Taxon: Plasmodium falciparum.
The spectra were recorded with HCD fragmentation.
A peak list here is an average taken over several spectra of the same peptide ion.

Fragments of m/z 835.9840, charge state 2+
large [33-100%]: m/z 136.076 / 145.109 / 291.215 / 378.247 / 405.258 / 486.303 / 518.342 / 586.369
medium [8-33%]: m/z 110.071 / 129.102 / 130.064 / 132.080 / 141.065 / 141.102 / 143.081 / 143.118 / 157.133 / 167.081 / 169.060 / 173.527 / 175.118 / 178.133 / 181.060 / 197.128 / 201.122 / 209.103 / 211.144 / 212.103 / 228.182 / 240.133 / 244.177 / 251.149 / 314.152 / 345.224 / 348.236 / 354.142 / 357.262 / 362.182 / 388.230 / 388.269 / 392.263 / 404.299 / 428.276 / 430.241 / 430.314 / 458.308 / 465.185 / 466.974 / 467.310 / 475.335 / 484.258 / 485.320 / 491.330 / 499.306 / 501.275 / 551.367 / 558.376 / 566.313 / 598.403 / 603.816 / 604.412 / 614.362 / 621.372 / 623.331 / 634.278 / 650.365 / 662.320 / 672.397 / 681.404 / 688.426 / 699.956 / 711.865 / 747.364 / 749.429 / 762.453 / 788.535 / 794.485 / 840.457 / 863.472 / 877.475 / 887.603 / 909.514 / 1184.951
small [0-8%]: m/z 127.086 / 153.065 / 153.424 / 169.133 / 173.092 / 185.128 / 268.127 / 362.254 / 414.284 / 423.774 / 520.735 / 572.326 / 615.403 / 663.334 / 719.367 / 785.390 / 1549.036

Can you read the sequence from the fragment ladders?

The neutral mass is 1669.953 Da for the 2+ precursor at m/z 835.9840.

Stepping through the y ions from the C-terminus, beginning from water plus a proton (19.018):
y1 291.215: +272.197 = K(+144.10)
y2 405.258: +114.043 = N
y3 518.342: +113.084 = L/I
y4 681.404: +163.062 = Y
y5 794.485: +113.081 = L/I
y6 909.514: +115.029 = D
The gap from the last y ion to the whole peptide (MH+) is 761.45, which corresponds to a stretch of undetermined residues

b ladder, read from the N-terminal end, beginning with a proton (1.007):
b1 244.177: +243.170 = V with the terminal +144.10
b2 357.262: +113.085 = L/I
b3 486.303: +129.041 = E
b5 762.453: +276.150 = a gap, perhaps L/I + Y
b6 877.475: +115.022 = D

Sequence with mass gaps: (itraq4)-VLE[276.150 Da]DLYLNK(itraq4). I and L are not distinguished.

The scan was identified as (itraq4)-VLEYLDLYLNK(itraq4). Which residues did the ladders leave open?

Gap 276.150 -> YL (276.147)
Peptide mass: 1669.953 Da (calculated).

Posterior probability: 0.99
Peak assignments:
136.076 Y immonium
145.109 intact tag
244.177 b1
291.215 y1
357.262 b2
388.230 y2-NH3
405.258 y2
458.308 a3
486.303 b3
518.342 y3
681.404 y4
762.453 b5
794.485 y5
877.475 b6
909.514 y6